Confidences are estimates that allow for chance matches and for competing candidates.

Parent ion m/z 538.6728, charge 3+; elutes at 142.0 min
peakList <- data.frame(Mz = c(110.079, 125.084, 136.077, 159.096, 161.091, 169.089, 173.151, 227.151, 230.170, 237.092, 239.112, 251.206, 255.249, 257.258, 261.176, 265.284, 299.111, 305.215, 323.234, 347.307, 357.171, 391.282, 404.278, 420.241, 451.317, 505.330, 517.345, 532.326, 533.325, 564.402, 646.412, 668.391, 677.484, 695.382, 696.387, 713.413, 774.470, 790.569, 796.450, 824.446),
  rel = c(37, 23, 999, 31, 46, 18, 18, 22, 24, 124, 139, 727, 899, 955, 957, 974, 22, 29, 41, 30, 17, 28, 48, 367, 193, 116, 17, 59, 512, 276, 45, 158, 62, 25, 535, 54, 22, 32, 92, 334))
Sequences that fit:
#1 (tmtpro)-DLYQIILK(tmtpro) (99%)
Calculated mass: 1613.0049 Da; Bond coverage: 7 of 7; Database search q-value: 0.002; Order taken from the database: none
Marked peaks: 136.077: immonium Y; 305.215: intact tag; 420.241: b(1); 451.317: y(1); 505.330: a(2); 533.325: b(2); 564.402: y(2); 668.391: a(3); 677.484: y(3); 696.387: b(3); 790.569: y(4); 796.450: a(4); 824.446: b(4)

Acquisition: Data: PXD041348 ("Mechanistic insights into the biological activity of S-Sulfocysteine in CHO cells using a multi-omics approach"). Species of origin: Cricetulus griseus. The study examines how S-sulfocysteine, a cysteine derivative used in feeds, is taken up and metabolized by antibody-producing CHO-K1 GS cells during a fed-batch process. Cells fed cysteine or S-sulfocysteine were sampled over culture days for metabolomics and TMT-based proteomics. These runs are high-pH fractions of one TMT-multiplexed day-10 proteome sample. Recorded for this sample: run type: fraction series; strain: CHO-K1 GS; material: cells; extract: tryptic peptides, high pH reversed-phase fraction; fraction: fraction 4. Proteolytic enzyme: trypsin. Which instrument? timsTOF Pro.